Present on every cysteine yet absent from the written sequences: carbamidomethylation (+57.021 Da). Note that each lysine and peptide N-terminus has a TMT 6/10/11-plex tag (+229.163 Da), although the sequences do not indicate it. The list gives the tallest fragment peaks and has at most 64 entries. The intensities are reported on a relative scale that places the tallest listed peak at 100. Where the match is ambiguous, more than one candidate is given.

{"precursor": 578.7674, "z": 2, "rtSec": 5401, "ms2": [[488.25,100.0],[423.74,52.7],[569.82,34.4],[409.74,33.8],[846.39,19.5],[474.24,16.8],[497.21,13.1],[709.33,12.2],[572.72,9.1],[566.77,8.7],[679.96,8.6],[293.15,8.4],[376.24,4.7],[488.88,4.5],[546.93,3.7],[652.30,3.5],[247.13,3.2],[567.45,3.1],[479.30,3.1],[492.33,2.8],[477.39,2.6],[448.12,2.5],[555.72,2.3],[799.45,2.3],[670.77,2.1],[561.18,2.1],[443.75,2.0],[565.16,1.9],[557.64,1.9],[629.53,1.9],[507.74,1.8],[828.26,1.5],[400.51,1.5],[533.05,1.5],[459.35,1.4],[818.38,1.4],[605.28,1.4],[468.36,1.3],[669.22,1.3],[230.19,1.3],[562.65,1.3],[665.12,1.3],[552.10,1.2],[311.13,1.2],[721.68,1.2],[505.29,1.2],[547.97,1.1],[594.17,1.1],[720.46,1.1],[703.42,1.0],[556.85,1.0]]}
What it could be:
  VYCGHEY - very high, 99%
Precursor mass error: -1.7 ppm
Backbone bonds with an ion: 5 of 6
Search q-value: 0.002
From protein: Hydroxyacylglutathione hydrolase, mitochondrial (Hagh, A6HCX7)
Neutral mass: 1155.520 Da
Termini: one end was not made by the enzyme
Stretches of unproven order: V1-Y2
Fragment annotation: 448.12 -> y3, 492.33 -> b2, 652.30 -> b3, 709.33 -> b4, 846.39 -> b5, 423.74 -> b5++, 488.25 -> b6++, 293.15 -> y2-H2O, 474.24 -> b2-H2O, 569.82 -> precursor-H2O++

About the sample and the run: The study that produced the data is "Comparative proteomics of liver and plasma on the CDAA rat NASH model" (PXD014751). Sample: Rattus norvegicus. Conditions of this sample: strain: Han Wistar (RjHan:WI); time: 12 weeks on diet; diet: CDAA and CSAA animals mixed in one TMT plex. The enzyme used for digestion was trypsin. Note that the data were acquired on Orbitrap Fusion Lumos with CID fragmentation. Fragment m/z values are accurate only to about 0.5.